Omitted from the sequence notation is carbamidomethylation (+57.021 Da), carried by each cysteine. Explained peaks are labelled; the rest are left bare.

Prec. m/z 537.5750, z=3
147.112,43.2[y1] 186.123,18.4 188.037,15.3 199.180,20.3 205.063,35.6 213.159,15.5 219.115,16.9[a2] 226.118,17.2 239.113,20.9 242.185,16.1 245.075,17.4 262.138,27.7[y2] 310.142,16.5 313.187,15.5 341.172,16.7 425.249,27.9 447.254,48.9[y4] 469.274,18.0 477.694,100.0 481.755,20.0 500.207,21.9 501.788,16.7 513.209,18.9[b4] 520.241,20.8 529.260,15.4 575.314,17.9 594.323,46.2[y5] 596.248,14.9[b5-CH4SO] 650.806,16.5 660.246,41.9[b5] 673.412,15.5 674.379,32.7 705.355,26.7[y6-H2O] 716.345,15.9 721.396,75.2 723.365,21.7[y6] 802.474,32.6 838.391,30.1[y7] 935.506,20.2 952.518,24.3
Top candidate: M[Oxidation]VHEM[Oxidation]IDEFGKDK
Reliability: secure
Alternative assignments: none close
Modifications: oxidation on M1 and oxidation on M5 | Calculated monoisotopic mass: 1609.7116 Da | Error: -5.2 ppm | Share of listed intensity explained: 32% | Cleavages seen: 8 of 12 | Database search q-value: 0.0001

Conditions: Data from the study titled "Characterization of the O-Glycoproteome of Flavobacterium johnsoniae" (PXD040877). The biological source of the sample is Flavobacterium johnsoniae UW101. Conditions of this sample: strain: UW101; material: soluble fraction; extract: SDS-PAGE gel bands, trypsin digest. The proteins had been digested by trypsin. Mass spectrometer: Orbitrap Fusion Lumos.